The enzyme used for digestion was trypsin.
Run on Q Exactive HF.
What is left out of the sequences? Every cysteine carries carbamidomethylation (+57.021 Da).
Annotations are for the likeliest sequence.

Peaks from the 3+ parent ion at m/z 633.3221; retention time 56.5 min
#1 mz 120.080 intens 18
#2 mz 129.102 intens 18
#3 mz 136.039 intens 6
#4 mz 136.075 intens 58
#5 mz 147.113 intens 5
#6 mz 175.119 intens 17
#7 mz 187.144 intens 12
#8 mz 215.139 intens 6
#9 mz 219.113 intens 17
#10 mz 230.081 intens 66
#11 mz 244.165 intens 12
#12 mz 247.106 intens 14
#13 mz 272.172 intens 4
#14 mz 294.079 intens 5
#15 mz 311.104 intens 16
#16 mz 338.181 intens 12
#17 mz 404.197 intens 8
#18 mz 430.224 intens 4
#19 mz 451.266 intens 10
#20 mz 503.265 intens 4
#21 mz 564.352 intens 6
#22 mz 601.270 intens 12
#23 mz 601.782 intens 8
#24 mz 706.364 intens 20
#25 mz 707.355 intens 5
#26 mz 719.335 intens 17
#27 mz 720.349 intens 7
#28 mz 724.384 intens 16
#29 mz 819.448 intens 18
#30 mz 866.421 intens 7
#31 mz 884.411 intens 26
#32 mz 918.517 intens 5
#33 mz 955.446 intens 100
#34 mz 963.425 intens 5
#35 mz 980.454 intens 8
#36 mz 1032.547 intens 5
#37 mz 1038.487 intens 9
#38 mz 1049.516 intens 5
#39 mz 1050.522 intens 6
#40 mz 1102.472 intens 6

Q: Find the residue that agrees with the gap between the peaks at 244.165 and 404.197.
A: The gap equals 160.032 and corresponds to cysteine (C) with carbamidomethylation, which has a residue mass of 160.031.

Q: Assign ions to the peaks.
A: y1 = 147.11 | y2 = 244.17 | y3 = 404.20 | y4 = 503.27 | y6 = 719.34 | y8 = 980.45 | b8 = 706.36 | b9 = 819.45 | b10 = 918.52 | y1-H2O = 129.10 | y8-NH3 = 963.43 | immonium F = 120.08

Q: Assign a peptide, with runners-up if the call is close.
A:
#1 VQAHAGAALVNFSEVCPK (0.99)
Further peaks fit a co-eluting peptide: YM[+15.9949]ACCLLYR [z=2] - y1 = 175.12 | b2 = 311.10 | y2 = 338.18 | y3 = 451.27 | y4 = 564.35 | y5 = 724.38 | y6 = 884.41 | y7 = 955.45